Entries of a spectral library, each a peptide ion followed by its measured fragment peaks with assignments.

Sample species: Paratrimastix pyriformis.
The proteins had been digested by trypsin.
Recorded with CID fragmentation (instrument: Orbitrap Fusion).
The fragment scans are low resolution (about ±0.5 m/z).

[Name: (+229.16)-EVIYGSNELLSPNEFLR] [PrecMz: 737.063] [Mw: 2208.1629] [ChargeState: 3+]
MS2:
376.3, 402
388.2, 344 y6^2
432.0, 359
435.2, 343 y3
458.2, 371 b2
545.1, 323
561.7, 6079 b8^2
571.3, 962 b3
572.4, 676
593.9, 293
609.0, 327 b9-H2O^2
610.1, 304
618.3, 8403 b9^2
665.4, 363 b10-H2O^2
666.6, 596 y11^2
675.0, 10000
706.3, 335
710.0, 315 y12^2
717.7, 810 b11^2
718.6, 3623
719.9, 558
726.0, 1636
775.4, 2261 y6
776.5, 2197
862.4, 4646 y7
863.4, 4797
864.5, 1329
865.2, 278
865.9, 281
879.0, 325 b14-H2O^2
910.0, 467
958.5, 276 y8-NH3
975.6, 1240 y8
976.6, 1687
977.6, 660
1018.9, 711
1121.6, 455 b8
1122.6, 976
1234.7, 288 b9
1235.8, 528
Assignment confidence: confident, 99%

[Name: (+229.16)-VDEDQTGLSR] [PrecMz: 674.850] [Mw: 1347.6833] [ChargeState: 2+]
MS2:
230.3, 1396
301.3, 900 a1
329.4, 1146 b1
416.2, 493 a2
444.2, 5312 b2
450.3, 586
478.8, 590
533.4, 712 y5
573.2, 1853 b3
616.4, 403
642.3, 432
643.1, 8555
644.4, 2097 y6-NH3
652.8, 1504
653.8, 1070
657.0, 1137
658.9, 422
661.3, 9805 y6
662.7, 800
665.9, 5049 parent-H2O^2
687.6, 431
688.4, 10000 b4
776.4, 1606 y7
816.4, 1074 b5
887.5, 422 y8-H2O
905.5, 4778 y8
917.3, 921 b6
932.4, 409
933.5, 640
974.4, 1508 b7
1020.5, 2927 y9
1087.6, 1475 b8
1119.5, 778
1174.7, 966 b9
1176.6, 511
1190.7, 837
1191.6, 1100
1192.7, 704
1193.6, 2340
1194.6, 2299
Assignment confidence: confident, 99%

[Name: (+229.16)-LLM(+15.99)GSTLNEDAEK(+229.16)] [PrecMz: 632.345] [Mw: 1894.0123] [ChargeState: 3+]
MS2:
376.4, 5146 y1
415.7, 605 b6-H2O^2
456.4, 497 b2
472.2, 1200 b7-H2O^2
492.3, 886
505.3, 3833 y2
506.2, 482 y2 isotope
538.4, 547 b8^2
544.4, 553
559.5, 492
575.0, 622 y8^2
576.4, 1730 y3
587.2, 555
596.9, 610
600.3, 10000
601.2, 1065
602.9, 5283 b9^2
604.4, 640
605.5, 480
610.9, 743
614.4, 825
620.4, 2104
623.6, 2074
646.2, 483
651.5, 1359 b10-H2O^2
660.4, 1956 b4
673.3, 957 y4-H2O
687.3, 1148
691.3, 1896 y4
696.0, 4016 b11^2
704.2, 478
718.7, 500
747.4, 737 b5
751.7, 958 b12-H2O^2
760.5, 3020 b12^2
772.4, 706
789.6, 494
848.4, 891 b6
934.5, 813 y6
961.7, 1987 b7
Assignment confidence: confident, 99%

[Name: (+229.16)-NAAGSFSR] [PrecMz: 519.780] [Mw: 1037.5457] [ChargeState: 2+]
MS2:
158.1, 413 y1-NH3
175.2, 1318 y1
230.3, 1317
245.2, 854 y2-NH3
316.2, 695 a1
344.3, 1869 b1
380.3, 458
387.3, 547 a2
392.2, 520 y3-NH3
415.3, 1677 b2
458.3, 438 a3
486.2, 1530 b3
487.9, 474
495.8, 971
498.7, 2253
502.0, 1193
504.6, 1680
510.9, 10000 parent-H2O^2
514.1, 852
543.2, 1024 b4
553.3, 886 y5
612.3, 948 b5-H2O
624.3, 1844 y6
630.3, 2783 b5
643.5, 344
695.3, 2318 y7
700.7, 447
702.2, 865
749.4, 621 a6
759.4, 1145 b6-H2O
777.4, 2520 b6
809.5, 1414
846.4, 337 b7-H2O
864.5, 2578 b7
866.3, 587
880.4, 990
881.5, 1493
882.5, 930
883.4, 5137
884.5, 1678
Assignment confidence: confident, 99%